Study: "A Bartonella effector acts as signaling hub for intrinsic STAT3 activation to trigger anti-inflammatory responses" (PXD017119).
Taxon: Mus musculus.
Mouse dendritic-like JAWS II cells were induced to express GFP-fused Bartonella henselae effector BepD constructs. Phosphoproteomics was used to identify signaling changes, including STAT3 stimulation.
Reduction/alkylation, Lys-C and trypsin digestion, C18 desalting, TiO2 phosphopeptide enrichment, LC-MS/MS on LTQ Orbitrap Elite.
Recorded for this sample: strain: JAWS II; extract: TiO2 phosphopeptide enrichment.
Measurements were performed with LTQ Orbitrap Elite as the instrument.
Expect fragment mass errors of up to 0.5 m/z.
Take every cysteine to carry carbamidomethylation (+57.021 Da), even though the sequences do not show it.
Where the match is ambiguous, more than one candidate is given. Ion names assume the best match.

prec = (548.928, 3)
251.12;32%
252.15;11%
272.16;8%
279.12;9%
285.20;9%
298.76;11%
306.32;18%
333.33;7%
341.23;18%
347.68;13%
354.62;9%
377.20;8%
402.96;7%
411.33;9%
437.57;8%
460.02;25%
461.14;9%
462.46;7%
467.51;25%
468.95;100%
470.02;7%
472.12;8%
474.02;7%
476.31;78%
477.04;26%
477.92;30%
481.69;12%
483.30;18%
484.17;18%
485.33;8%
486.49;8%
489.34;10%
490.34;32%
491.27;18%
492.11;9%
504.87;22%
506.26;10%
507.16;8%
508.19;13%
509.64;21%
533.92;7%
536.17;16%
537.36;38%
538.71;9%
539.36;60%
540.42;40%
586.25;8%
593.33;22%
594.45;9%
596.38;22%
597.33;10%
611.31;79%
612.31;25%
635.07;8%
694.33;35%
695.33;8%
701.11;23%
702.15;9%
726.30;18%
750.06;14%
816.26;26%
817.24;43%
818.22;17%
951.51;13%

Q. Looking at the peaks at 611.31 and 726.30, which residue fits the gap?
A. The observed gap, 114.99, agrees with the residue mass of aspartate (D), 115.03.

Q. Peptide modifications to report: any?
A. Yes, the following: phosphorylation on S3.

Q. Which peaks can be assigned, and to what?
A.
m/z 377.20: y3
m/z 611.31: y5
m/z 306.32: y5²⁺
m/z 726.30: y6
m/z 951.51: y8
m/z 476.31: y8²⁺
m/z 285.20: b2
m/z 694.33: b5
m/z 635.07: b10²⁺
m/z 750.06: b12²⁺
m/z 593.33: y5-H2O
m/z 483.30: b4-H3PO4
m/z 596.38: b5-H3PO4
m/z 298.76: b5-H3PO4²⁺
m/z 411.33: b7-H3PO4²⁺
m/z 468.95: b8-H3PO4²⁺
m/z 586.25: b10-H3PO4²⁺
m/z 701.11: b12-H3PO4²⁺
m/z 347.68: b5²⁺ or b6-H3PO4²⁺
m/z 594.45: y5-H2O M+1
m/z 612.31: y5 M+1
m/z 695.33: b5 M+1

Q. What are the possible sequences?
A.
1) RKS[+79.9663]ELPQDPHTEK (99%)

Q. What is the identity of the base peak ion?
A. The ion b8-H3PO4²⁺ gives the peak at m/z 468.95; it corresponds to the first 8 residues (RKSELPQD), charge 2+ after loss of phosphoric acid.

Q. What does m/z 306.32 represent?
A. The m/z 306.32 peak is y5²⁺, meaning the last 5 residues (PHTEK), charge 2+.